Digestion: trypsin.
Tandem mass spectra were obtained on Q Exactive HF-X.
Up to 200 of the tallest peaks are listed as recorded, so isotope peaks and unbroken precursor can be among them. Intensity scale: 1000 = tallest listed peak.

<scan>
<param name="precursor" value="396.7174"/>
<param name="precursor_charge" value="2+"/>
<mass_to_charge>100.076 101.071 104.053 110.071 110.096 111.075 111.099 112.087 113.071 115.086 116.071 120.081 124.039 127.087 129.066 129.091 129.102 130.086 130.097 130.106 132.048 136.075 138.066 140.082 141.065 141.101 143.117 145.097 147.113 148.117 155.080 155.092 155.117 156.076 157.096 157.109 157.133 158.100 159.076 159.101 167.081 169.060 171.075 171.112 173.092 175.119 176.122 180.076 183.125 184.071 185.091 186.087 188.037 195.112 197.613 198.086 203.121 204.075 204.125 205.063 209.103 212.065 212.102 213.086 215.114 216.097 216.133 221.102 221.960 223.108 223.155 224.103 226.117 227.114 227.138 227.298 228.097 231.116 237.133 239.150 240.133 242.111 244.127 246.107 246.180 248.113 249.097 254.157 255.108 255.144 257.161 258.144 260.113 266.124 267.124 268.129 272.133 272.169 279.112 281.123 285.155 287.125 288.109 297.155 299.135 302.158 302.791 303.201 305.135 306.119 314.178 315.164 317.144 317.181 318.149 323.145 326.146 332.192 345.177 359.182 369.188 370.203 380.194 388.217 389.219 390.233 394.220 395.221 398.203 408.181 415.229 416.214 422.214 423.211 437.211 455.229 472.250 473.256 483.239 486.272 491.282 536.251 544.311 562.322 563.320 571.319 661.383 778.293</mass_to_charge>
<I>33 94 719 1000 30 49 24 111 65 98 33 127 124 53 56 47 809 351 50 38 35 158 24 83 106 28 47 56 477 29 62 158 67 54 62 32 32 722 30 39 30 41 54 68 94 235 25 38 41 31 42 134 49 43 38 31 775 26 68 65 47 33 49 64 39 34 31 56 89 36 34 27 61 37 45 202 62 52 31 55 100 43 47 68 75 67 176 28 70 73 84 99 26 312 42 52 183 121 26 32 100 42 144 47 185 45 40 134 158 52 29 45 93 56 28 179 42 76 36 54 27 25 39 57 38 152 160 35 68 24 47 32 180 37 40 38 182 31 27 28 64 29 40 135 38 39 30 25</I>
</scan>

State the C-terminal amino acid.
K = lysine.

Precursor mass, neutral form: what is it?
791.420 Da, obtained as 2 × (m/z − 1.00728).

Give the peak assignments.
- y1-H2O, 129.102
- a2, 203.121
- imm M, 104.053
- y1, 147.113
- y1-NH3, 130.086
- y4, 390.233
- y6, 562.322
- y3, 303.201
- ATSG internal, 317.144
- y2, 246.180
- a2 iso1, 204.125
- TSG internal, 246.107
- y5, 491.282
- TSG-H2O internal, 228.097
- SGV-H2O internal, 226.117
- b2, 231.116
- SGV internal, 244.127
- b3, 302.158
- y6-H2O, 544.311
- y1-H2O iso1, 130.106
- y6 iso1, 563.320
- TSGV internal, 345.177
- y7, 661.383
- y1 iso1, 148.117
- ATSG internal iso1, 318.149

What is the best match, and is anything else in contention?
1) MVATSGVK [confident, 99%]

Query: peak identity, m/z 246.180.
The ion observed at m/z 246.180 is y2. It represents the last 2 residues (VK), charge 1+.

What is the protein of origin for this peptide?
Origin recognition complex subunit 6 (ORC6, Q9Y5N6), residues 161 to 168.